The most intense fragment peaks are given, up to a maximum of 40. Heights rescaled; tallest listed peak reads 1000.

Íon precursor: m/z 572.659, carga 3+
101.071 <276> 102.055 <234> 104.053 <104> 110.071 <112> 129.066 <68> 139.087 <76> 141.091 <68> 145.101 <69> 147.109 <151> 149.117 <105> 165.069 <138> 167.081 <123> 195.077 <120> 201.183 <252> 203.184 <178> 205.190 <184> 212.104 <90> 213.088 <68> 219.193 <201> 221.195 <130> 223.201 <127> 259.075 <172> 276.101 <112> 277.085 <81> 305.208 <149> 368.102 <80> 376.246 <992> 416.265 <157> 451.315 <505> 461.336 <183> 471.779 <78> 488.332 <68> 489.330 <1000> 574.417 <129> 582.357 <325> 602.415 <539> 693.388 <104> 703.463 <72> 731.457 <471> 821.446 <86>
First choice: [+304.2054]-ALLEM[+15.9949]QQMK[+304.2054]
P(correct): 99%
Lower-ranked matches: none
Monoisotopic mass: 1714.9571 Da | Bonds covered: 6 of 8 | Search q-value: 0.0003 | Measured neutral mass: 1714.955 Da
Peak labels:
101.071 <276>[imm. Q] 102.055 <234>[imm. E] 104.053 <104>[imm. M] 110.071 <112>[unknown] 129.066 <68>[unknown] 139.087 <76>[unknown] 141.091 <68>[unknown] 145.101 <69>[unknown] 147.109 <151>[unknown] 149.117 <105>[unknown] 165.069 <138>[unknown] 167.081 <123>[unknown] 195.077 <120>[unknown] 201.183 <252>[unknown] 203.184 <178>[unknown] 205.190 <184>[unknown] 212.104 <90>[unknown] 213.088 <68>[unknown] 219.193 <201>[unknown] 221.195 <130>[unknown] 223.201 <127>[unknown] 259.075 <172>[EM[+15.9949]-H2O internal] 276.101 <112>[M[+15.9949]Q internal] 277.085 <81>[EM[+15.9949] internal] 305.208 <149>[intact tag] 368.102 <80>[unknown] 376.246 <992>[b1] 416.265 <157>[unknown] 451.315 <505>[y1] 461.336 <183>[a2] 471.779 <78>[unknown] 488.332 <68>[unknown] 489.330 <1000>[b2] 574.417 <129>[a3] 582.357 <325>[y2] 602.415 <539>[b3] 693.388 <104>[y3-NH3] 703.463 <72>[a4] 731.457 <471>[b4] 821.446 <86>[y4-NH3]

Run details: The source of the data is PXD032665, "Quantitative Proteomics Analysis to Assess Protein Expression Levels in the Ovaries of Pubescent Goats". The biological material was derived from Capra hircus. Experimental condition: strain: Anhui white goat; material: ovary; itraq mix: prepubertal and pubertal ovaries. Proteolytic enzyme: trypsin. Note that the instrument was Q Exactive HF.